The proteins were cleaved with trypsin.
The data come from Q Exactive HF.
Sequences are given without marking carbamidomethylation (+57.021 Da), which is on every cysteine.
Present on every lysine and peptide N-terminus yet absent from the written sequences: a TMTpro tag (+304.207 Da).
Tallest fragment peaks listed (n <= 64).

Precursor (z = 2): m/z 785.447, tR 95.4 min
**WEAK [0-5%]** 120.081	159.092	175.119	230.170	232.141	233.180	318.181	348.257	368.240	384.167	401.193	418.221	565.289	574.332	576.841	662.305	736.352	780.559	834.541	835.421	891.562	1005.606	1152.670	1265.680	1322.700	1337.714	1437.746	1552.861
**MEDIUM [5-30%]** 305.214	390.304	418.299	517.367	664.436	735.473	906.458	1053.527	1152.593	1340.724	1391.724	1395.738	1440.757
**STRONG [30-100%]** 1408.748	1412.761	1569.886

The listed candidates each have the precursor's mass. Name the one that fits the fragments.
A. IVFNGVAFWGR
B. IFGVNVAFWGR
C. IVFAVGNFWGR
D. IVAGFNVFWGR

Candidate C, IVFAVGNFWGR. Count the b and y ions that match: 12 for A, 8 for B, 17 for C and 10 for D.

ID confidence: firm
Assigned peaks: 175.119 is y1+ +R; 232.141 is y2+ +G; 418.221 is y3+ +W; 565.289 is y4+ +F; 736.352 is y6+ +GN; 835.421 is y7+ +V; 906.458 is y8+ +A; 1053.527 is y9+ +F; 1152.593 is y10+ +V; 418.299 is b1+ +I; 517.367 is b2+ +V; 664.436 is b3+ +F; 735.473 is b4+ +A; 834.541 is b5+ +V; 891.562 is b6+ +G; 1005.606 is b7+ +N; 1152.670 is b8+ +F; 401.193 is y3-NH3+; 662.305 is y5-NH3+; 390.304 is a1+; 1569.886 is p+; 318.181 is int. VFA; 120.081 is immonium F; 159.092 is immonium W; 305.214 is intact tag